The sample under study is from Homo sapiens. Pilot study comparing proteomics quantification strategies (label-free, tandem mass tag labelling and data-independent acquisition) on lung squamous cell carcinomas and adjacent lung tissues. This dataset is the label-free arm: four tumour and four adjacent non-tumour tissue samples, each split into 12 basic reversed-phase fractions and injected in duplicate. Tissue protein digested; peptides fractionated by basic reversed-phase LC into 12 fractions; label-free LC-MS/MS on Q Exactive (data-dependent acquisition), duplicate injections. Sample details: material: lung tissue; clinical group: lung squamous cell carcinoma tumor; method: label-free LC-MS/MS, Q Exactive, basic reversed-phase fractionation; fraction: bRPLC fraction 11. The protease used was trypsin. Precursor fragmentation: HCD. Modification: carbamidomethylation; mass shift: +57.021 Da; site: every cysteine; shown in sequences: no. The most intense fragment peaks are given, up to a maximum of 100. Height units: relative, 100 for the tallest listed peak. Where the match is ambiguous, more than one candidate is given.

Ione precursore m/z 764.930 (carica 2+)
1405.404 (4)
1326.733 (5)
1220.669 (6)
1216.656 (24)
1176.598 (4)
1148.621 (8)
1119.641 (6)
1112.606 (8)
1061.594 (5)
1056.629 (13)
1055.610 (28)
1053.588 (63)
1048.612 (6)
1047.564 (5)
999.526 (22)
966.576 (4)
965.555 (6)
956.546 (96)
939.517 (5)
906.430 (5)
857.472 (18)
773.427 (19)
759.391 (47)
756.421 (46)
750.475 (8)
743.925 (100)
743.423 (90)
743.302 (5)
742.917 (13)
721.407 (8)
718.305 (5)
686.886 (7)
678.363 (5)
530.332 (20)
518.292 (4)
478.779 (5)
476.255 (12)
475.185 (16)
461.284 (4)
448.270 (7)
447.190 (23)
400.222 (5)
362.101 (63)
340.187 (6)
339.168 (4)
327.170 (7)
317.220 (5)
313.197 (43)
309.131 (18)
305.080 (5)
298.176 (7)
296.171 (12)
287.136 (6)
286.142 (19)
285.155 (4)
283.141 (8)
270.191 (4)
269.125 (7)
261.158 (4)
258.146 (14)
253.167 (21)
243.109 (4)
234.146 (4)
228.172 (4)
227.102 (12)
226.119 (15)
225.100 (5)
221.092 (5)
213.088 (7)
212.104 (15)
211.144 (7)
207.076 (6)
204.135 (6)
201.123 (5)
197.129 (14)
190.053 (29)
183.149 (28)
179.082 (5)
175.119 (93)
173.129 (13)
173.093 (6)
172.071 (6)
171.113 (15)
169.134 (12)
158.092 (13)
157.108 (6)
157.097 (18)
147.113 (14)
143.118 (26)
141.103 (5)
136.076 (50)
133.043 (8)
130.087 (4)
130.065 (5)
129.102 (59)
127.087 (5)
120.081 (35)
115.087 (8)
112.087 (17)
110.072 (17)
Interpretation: (+43.01)-LRYPVTPELLER [confident]
Modifications: carbamylation on the N-terminus; Chemical formula: C69H113N19O20; Calculated mass: 1527.8409 Da; Share of listed intensity explained: 42%; Cleavages seen: 9 of 11; Protein's organism: Homo sapiens; Order not shown by the fragments: P7-E8, L10-E11
What each peak is: 112.087 = Imm-R-17; 129.102 = a1; 136.076 = Imm-Y; 157.097 = b1; 157.108 = y1-18; 158.092 = y1-17; 175.119 = y1; 287.136 = y2-17; 296.171 = b2-17; 298.176 = internal-PVT; 313.197 = b2; 340.187 = internal-PEL; 400.222 = y3-17; 448.270 = a3; 476.255 = b3; 478.779 = y8^2+; 518.292 = y9-18^2+; 530.332 = y4; 678.363 = y11-17^2+; 686.886 = y11^2+; 756.421 = y6; 773.427 = b6; 857.472 = y7; 939.517 = y8-17; 956.546 = y8; 999.526 = b8; 1053.588 = y9; 1112.606 = b9; 1216.656 = y10